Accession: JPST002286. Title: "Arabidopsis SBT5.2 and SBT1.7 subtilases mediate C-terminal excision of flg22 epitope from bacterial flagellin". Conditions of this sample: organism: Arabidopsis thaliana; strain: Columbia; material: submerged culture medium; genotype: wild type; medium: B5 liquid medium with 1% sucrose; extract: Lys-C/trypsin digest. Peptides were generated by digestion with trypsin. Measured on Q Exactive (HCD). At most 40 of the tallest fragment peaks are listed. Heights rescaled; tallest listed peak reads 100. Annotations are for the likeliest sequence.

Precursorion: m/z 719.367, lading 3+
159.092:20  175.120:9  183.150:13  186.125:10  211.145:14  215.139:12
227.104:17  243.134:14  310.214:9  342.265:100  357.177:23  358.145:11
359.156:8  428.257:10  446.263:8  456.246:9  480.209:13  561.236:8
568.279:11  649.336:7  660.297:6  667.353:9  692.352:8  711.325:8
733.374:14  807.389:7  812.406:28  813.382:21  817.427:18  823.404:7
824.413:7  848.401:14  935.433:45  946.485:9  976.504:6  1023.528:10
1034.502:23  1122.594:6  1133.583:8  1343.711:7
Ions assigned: 446.26 -> y4+, 733.37 -> y7+, 848.40 -> y8+, 935.43 -> y9+, 1034.50 -> y10+, 1343.71 -> y13+, 243.13 -> b2+, 357.18 -> b3+, 456.25 -> b4+, 813.38 -> b7+, 1023.53 -> b9+, 1122.59 -> b10+, 215.14 -> a2+, 310.21 -> PLV internal, 358.15 -> PEM internal, 359.16 -> SAEA internal, 568.28 -> PEMPL internal, 667.35 -> PEMPLV internal
Putative IDs:
  IENVPEMPLVVSDSAEAVEK (99%)
Modified residues: none
Theoretical neutral mass: 2155.0719 Da
Matched intensity: 43%
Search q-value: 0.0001
Observed mass: 2155.079 Da
Residues the ladder does not order: I1-E2, P5-M7, P8-L9, S14-E16, A17-K20